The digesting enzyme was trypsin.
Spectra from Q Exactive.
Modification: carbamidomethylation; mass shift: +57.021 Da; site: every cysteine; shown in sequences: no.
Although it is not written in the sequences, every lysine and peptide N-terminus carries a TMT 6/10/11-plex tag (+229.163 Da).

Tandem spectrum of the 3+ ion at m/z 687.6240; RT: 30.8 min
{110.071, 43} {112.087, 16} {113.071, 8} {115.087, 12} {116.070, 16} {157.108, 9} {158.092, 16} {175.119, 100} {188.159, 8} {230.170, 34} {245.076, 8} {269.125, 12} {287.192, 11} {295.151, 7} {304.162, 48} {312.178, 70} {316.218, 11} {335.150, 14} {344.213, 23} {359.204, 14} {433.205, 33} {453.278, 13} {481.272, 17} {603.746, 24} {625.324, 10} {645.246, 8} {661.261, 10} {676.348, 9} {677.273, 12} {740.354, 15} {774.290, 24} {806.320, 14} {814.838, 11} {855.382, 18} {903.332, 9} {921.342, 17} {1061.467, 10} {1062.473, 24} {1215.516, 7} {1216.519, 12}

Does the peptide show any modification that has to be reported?
Yes, the following: deamidation on N5.

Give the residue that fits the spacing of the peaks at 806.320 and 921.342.
A residue mass of 115.027, that of aspartate (D), matches the observed gap of 115.022.

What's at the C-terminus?
Arginine (R).

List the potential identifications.
  NHSGN(+0.98)DERDEEDEER (0.99)

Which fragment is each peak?
ion	m/z
imm H	110.071
imm R-NH3	112.087
y1-H2O	157.108
y1-NH3	158.092
y1	175.119
whole tag	230.170
internal DE	245.076
y2	304.162
a1	316.218
b1	344.213
y3	433.205
a2	453.278
b2	481.272
y9 2+	603.746
b4	625.324
y10 2+	661.261
y5	677.273
b5	740.354
y6	806.320
b12 2+	814.838
b6	855.382
y7-H2O	903.332
y7	921.342

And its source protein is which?
PHD finger protein 6 (PHF6, Q8IWS0), residues 328 to 342.

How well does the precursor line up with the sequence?
Using the theoretical m/z of 687.6245, one obtains an error of -0.8 ppm.

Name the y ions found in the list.
y1, y2, y3, y5, y6, y7, y9 and y10.

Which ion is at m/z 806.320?
You are looking at y6 at m/z 806.320, which corresponds to the last 6 residues (EEDEER), charge 1+.